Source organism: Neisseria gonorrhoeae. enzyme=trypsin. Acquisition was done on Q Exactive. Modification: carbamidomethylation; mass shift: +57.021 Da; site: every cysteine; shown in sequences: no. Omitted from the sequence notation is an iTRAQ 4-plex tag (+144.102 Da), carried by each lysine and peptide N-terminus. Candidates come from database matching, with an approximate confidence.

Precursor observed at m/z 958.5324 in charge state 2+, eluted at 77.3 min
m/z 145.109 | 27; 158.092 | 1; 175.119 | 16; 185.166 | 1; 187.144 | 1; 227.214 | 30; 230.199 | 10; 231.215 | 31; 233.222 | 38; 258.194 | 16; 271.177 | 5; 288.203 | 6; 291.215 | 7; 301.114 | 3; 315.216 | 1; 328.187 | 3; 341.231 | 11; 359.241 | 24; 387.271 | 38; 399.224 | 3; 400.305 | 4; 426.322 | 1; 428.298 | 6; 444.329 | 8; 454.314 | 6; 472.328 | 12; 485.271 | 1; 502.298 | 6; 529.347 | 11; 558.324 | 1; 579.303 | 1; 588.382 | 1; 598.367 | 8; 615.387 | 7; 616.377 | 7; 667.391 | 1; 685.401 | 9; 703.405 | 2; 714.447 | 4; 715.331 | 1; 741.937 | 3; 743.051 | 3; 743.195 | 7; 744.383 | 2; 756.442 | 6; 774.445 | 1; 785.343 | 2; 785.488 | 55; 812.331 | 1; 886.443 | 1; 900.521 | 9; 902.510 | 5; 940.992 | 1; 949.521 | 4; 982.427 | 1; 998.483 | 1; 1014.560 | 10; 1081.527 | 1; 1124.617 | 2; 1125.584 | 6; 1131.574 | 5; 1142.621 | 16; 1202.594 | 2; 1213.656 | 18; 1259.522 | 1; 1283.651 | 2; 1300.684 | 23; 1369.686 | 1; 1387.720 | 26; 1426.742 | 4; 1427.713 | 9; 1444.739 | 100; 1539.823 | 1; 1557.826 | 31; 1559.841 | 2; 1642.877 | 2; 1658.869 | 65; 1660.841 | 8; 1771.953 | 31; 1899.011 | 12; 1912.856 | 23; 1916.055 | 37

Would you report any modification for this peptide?
No, nothing to report.

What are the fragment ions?
y1	175.12
y2	288.20
y3	387.27
y4	502.30
y5	615.39
y6	714.45
y7	785.49
y8	900.52
y9	1014.56
y10	1142.62
y11	1213.66
y12	1300.68
y13	1387.72
y14	1444.74
y15	1557.83
y16	1658.87
b1	258.19
b2	359.24
b3	472.33
b4	529.35
b5	616.38
b6	703.41
b7	774.45
b8	902.51
b10	1131.57
y1-17	158.09
y2-17	271.18
y4-17	485.27
y10-18	1124.62
y10-17	1125.58
y14-18	1426.74
y14-17	1427.71
y15-18	1539.82
b2-18	341.23
b3-18	454.31
b5-18	598.37
b6-18	685.40
b7-18	756.44
a1	230.20
a3	444.33
a5	588.38
precursor-18(2+)	949.52
precursor	1916.06
internal NDA	301.11
internal VLD	328.19
internal DAVL	399.22
whole tag	145.11

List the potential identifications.
ITIGSSAQNDAVLDVIR 99%

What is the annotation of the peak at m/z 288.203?
At m/z 288.203 the ion is y2, which denotes the last 2 residues (IR), charge 1+.

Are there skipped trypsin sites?
No missed cleavages.

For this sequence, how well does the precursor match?
Since the calculated m/z is 958.5321, the error works out to +0.3 ppm.